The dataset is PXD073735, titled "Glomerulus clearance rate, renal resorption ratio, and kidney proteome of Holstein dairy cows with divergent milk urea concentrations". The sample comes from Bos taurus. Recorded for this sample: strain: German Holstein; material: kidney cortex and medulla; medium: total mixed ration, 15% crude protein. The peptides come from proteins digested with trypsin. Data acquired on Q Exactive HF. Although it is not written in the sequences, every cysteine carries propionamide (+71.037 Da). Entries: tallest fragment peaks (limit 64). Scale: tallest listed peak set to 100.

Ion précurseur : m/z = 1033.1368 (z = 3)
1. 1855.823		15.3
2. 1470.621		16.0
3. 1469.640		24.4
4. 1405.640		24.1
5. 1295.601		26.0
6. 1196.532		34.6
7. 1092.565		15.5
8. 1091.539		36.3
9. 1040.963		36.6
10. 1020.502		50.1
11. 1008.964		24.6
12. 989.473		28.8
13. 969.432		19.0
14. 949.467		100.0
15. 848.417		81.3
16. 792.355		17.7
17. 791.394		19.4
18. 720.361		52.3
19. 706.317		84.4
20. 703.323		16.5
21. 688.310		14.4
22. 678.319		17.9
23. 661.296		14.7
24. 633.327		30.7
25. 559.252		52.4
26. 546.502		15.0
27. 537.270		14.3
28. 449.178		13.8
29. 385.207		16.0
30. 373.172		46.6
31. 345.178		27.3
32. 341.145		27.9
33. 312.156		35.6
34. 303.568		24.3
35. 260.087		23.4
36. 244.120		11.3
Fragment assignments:
m/z 260.09: b3
m/z 312.16: internal PVD
m/z 341.15: internal DPGA
m/z 345.18: a4
m/z 373.17: b4
m/z 537.27: y12-H2O++
m/z 559.25: b5
m/z 633.33: y6
m/z 678.32: a6
m/z 688.31: b6-H2O
m/z 706.32: b6
m/z 720.36: y7
m/z 791.39: y8
m/z 848.42: y9
m/z 949.47: y10
m/z 1008.96: y22-CH4SO++
m/z 1020.50: y11
m/z 1040.96: y22++
m/z 1091.54: y12
m/z 1196.53: y25++
m/z 1295.60: y14
m/z 1405.64: y15-CH4SO
m/z 1469.64: y15
m/z 1855.82: y19
Possible sequences:
1) DSGLWFPVDPGADASLCGM(ox)AATGASGTNSVR, probability 99%
Elemental formula: C130H201N37O47S2
Calculated mass: 3096.3917 Da
Share of listed intensity explained: 81%
Backbone bonds with an ion: 15 of 30
Protein's organism: Bos taurus
Order not shown by the fragments: D1-G3, P7-D9, P10-A12, D13-L16, G18-M19, G26-R31